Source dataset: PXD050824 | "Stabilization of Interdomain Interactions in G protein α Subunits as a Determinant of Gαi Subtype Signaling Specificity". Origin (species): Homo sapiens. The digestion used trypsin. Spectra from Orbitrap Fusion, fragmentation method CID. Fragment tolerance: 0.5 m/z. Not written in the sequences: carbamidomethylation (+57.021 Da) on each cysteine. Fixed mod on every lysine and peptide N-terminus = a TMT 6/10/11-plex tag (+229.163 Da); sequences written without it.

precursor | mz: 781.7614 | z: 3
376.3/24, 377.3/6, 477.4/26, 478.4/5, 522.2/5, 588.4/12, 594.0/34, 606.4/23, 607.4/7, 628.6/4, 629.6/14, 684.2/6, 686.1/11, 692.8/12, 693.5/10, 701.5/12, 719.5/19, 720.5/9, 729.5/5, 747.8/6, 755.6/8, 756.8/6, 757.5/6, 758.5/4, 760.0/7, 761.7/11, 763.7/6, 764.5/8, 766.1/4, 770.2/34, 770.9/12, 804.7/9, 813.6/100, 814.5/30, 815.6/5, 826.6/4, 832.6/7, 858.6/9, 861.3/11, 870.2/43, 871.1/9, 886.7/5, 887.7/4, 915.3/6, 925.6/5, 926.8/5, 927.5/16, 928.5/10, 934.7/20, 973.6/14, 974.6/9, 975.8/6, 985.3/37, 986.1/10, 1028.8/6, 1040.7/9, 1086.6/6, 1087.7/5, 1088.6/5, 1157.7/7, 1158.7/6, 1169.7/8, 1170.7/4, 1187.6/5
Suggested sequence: RQLEESVDALSEELVQLR
Reliability: 99%
Modified residues: only the fixed ones
Molecular formula: C97[13C]4H172N27[15N]O35
Matched intensity: 19%
Cleavages seen: 7 of 17
Protein match: Kinesin-1 heavy chain (KIF5B, P33176)
Position in protein: 658-675
Organism: Homo sapiens
Observed mass: 2342.262 Da
Peak assignments:
y6: 757.5
y7 +E: 886.7
y8 +S: 973.6
y9 +L: 1086.6
y10 +A: 1157.7
b8²⁺: 594.0
b9²⁺ +A: 629.6
b10²⁺ +L: 686.1
b11²⁺ +S: 729.5
b13²⁺ +EE: 858.6
b16²⁺ +LVQ: 1028.8
b8-NH3: 1169.7
y8 13C: 974.6
y9 13C: 1087.7
y10 13C: 1158.7
b8-NH3 13C: 1170.7